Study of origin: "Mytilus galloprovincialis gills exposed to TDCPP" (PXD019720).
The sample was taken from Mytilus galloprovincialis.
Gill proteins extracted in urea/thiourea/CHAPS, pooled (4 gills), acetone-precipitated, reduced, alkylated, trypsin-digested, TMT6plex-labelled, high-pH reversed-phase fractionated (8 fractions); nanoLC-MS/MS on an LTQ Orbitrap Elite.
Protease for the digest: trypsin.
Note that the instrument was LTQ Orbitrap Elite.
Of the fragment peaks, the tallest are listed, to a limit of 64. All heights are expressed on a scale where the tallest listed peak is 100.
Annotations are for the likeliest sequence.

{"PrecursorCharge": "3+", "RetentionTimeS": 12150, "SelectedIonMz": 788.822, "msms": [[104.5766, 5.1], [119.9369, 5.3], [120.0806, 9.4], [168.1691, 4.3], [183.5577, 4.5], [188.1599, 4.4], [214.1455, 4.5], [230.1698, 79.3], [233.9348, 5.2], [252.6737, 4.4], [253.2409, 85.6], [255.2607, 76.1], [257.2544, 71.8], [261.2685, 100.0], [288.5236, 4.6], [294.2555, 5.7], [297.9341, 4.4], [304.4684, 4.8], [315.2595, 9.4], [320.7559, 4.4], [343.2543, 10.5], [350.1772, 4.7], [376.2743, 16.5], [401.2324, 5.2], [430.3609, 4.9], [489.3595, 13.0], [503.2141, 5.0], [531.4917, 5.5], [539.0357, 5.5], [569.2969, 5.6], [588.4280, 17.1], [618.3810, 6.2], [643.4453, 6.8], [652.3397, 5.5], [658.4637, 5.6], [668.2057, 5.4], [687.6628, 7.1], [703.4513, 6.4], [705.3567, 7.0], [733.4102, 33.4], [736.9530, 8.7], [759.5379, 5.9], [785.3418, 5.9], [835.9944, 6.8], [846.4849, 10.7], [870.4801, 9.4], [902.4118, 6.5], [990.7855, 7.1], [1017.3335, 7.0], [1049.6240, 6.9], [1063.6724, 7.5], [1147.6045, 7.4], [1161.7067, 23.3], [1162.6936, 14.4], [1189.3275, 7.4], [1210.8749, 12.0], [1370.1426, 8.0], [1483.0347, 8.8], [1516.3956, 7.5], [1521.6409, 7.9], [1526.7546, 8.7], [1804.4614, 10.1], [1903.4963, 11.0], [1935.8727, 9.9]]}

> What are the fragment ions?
{"F immonium": 120.0806, "intact tag": 230.1698, "a1": 315.2595, "b1": 343.2543, "y1": 376.2743, "y2": 489.3595, "y3": 588.4280, "b3": 618.3810, "y4": 703.4513, "b4": 733.4102, "b5": 846.4849, "y8": 1161.7067}

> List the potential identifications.
[+229.1629]-LFQDIK[+229.1629]PFTLDVLK[+229.1629] - very strong

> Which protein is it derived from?
Retinol-binding protein 4 (MGAL_10B023796, A0A8B6BQI5), residues 328 to 341.

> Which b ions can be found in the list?
b1, b3, b4 and b5.

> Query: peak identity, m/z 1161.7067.
Ion y8 is the peak at m/z 1161.7067: the last 8 residues (PFTLDVLK), charge 1+.

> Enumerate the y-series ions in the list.
y1, y2, y3, y4 and y8.